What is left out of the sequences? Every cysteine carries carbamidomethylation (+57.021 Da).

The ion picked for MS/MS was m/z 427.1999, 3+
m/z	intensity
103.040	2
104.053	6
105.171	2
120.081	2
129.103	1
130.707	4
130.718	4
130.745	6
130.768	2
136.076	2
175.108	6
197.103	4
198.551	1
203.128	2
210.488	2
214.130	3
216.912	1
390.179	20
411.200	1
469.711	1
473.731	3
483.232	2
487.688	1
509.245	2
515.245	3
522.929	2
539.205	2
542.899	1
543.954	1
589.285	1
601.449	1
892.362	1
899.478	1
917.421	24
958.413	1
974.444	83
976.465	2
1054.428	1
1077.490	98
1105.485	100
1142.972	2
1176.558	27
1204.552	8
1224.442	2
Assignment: GRPGDRYDGMVG (confident)
Calculated mass: 1278.5775 Da | Error: +0.3 ppm | Matched intensity: 87% | Bond coverage: 6 of 11 | Observed mass: 1278.578 Da
Labelled peaks: 104.053 -> imm(M), 136.076 -> imm(Y), 175.108 -> y2, 197.103 -> b2-NH3, 214.130 -> b2, 390.179 -> y7-H2O++, 483.232 -> b5, 917.421 -> b8, 974.444 -> b9, 1077.490 -> a10, 1105.485 -> b10, 1176.558 -> a11, 1204.552 -> b11

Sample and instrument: The sample material stems from Homo sapiens. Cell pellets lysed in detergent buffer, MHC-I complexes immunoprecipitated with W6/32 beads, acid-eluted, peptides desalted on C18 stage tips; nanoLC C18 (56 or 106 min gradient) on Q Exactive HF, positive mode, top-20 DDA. Sample details: strain: Fibro-iPSC; material: cells; treatment: untreated; extract: MHC class I immunoprecipitation (W6/32). The peptides under study were measured in the absence of a protease digestion step. The spectra were recorded on Q Exactive HF.